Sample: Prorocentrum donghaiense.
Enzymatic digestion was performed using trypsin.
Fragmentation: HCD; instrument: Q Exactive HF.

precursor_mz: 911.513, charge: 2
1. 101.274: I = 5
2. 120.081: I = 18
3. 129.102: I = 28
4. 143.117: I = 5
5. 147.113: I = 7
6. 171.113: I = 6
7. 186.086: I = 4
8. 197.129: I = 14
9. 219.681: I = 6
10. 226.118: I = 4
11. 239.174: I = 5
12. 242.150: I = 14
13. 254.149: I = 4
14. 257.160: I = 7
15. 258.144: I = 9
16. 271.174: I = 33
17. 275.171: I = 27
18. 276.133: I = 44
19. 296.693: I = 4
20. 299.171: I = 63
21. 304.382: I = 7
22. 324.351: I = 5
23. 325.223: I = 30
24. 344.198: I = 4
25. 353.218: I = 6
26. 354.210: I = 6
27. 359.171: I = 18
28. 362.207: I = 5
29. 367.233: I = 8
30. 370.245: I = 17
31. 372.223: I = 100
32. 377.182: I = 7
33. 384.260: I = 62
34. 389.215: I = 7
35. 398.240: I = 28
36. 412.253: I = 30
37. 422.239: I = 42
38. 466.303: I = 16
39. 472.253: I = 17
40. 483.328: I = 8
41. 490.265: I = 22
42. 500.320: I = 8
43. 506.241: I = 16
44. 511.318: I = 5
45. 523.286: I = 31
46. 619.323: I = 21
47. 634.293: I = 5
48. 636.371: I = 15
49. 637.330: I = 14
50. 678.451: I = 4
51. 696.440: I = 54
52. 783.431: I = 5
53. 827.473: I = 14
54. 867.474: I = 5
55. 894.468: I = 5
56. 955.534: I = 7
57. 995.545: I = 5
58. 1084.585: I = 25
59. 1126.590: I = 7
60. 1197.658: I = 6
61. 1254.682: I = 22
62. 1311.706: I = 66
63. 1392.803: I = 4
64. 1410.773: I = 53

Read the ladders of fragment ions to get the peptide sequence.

Precursor: m/z 911.513; charge: 2+; neutral mass: 1821.011 Da.

y ions: C-terminus first, starting mass water plus a proton (19.018):
y1 147.113: +128.095 = K
y 275.171: +128.058 = possibly Q, or A + G
y 372.223: +97.052 = P
y 500.320: +128.097 = K
y 696.440: +196.120 = possibly P + V
y 827.473: +131.033 = M
y 955.534: +128.061 = Q
y 1084.585: +129.051 = E
y 1197.658: +113.073 = L/I
y 1254.682: +57.024 = G
y 1311.706: +57.024 = G
y 1410.773: +99.067 = V
Mass difference, last y ion to MH+: 411.25 = residues not identified by this step

Here is the b series, read from the N-terminus and starting from a proton (1.007):
b2 171.113: +170.106 = possibly A + V, or G + L/I
b3 242.150: +71.037 = A
b4 299.171: +57.021 = G
b5 412.253: +113.082 = L/I
b6 511.318: +99.065 = V
b 995.545: +484.227 = residues not identified by this step
b 1126.590: +131.045 = M

That gives [170.106]AGLVGGLEQM[196.120]KP[128.058]K; these steps do not settle the rest. Any L could be I.

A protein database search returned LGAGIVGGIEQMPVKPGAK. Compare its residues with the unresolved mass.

170.106: LG, 170.106 by calculation
196.120: PV, 196.121 by calculation
128.058: GA, 128.059 by calculation
Calculated mass 1821.018 Da; observed 1821.011 Da.

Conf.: near certain
Ion assignments: 129.10 -> y1-H2O; 143.12 -> a2; 147.11 -> y1; 171.11 -> b2; 186.09 -> internal GAG; 197.13 -> internal PV; 226.12 -> internal PGA; 242.15 -> b3; 257.16 -> y3-H2O; 258.14 -> y3-NH3; 271.17 -> a4; 275.17 -> y3; 299.17 -> b4; 325.22 -> internal PVK; 354.21 -> y4-H2O; 372.22 -> y4; 384.26 -> a5; 412.25 -> b5; 483.33 -> a6; 500.32 -> y5; 511.32 -> b6; 696.44 -> y7; 827.47 -> y8; 955.53 -> y9; 995.55 -> b11; 1084.59 -> y10; 1126.59 -> b12; 1197.66 -> y11; 1254.68 -> y12; 1311.71 -> y13; 1410.77 -> y14